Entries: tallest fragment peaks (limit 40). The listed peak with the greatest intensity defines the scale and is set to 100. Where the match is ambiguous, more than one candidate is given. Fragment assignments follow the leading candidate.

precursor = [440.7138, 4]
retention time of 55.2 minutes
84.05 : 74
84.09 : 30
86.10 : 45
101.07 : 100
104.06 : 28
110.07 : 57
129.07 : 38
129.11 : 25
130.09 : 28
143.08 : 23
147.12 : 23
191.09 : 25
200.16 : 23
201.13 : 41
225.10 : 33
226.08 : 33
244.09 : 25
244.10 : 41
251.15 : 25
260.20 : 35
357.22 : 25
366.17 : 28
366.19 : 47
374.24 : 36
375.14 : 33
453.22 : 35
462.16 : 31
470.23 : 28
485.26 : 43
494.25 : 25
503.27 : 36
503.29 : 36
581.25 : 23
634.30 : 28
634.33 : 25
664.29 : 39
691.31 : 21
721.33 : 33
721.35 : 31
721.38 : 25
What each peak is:
147.12: y1
260.20: y2
374.24: y3
503.29: y4
634.33: y5
721.35: y6
129.07: b2
244.10: b3
494.25: b5
357.22: y3-17
226.08: b3-18
691.31: b7-18
375.14: int. MEN
110.07: immonium H
Candidate: GADIHSQTTQSMENIK
Conf.: fairly high, 90%
Modifications: none; Chemical formula: C71H118N22O28S; Calculated mass: 1758.8207 Da; Backbone bonds with an ion: 9 of 15; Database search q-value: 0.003; Protein match: RutC family protein HP_0944 (HP_0944, O25598); Residues: 44-59; Precursor neutral mass: 1758.826 Da

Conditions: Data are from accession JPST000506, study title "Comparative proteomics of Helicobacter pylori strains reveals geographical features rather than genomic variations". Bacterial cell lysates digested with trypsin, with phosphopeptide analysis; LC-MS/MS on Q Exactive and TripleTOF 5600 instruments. Experimental condition: organism: Helicobacter pylori. For digestion, trypsin was used.